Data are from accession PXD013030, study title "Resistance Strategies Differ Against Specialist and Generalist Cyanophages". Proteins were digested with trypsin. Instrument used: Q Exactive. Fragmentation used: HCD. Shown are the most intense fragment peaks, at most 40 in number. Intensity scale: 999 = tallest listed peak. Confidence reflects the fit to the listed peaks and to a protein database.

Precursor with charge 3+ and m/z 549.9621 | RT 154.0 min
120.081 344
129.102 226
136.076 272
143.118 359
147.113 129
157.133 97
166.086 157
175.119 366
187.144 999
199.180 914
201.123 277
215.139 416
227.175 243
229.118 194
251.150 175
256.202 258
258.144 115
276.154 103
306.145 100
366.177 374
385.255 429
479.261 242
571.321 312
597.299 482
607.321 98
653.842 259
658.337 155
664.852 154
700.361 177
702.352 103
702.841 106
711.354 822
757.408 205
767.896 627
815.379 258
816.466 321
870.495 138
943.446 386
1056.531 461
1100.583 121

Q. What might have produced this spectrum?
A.
#1 LLDLHLQDEGEPLR (confidence 0.99)

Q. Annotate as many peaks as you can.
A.
| m/z | ion |
|---|---|
| 175.119 | y(1) |
| 199.180 | a(2) |
| 201.123 | internal LD-CO |
| 227.175 | b(2) |
| 229.118 | internal LD |
| 251.150 | internal LH |
| 366.177 | internal DLH |
| 385.255 | y(3) |
| 479.261 | internal LDLH |
| 571.321 | y(5) |
| 597.299 | y(10) 2+ |
| 653.842 | y(11) 2+ |
| 700.361 | y(6) |
| 702.352 | y(12)-H2O 2+ |
| 702.841 | y(12)-NH3 2+ |
| 711.354 | y(12) 2+ |
| 767.896 | y(13) 2+ |
| 816.466 | b(7)-NH3 |
| 943.446 | y(8) |
| 1056.531 | y(9) |

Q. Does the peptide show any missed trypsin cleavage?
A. No, none.

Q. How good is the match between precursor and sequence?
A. The error is +1.0 ppm, given a calculated m/z of 549.9615.

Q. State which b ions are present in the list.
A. b2.

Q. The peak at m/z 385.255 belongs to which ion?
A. Identity of m/z 385.255: y(3) - the last 3 residues (PLR), charge 1+.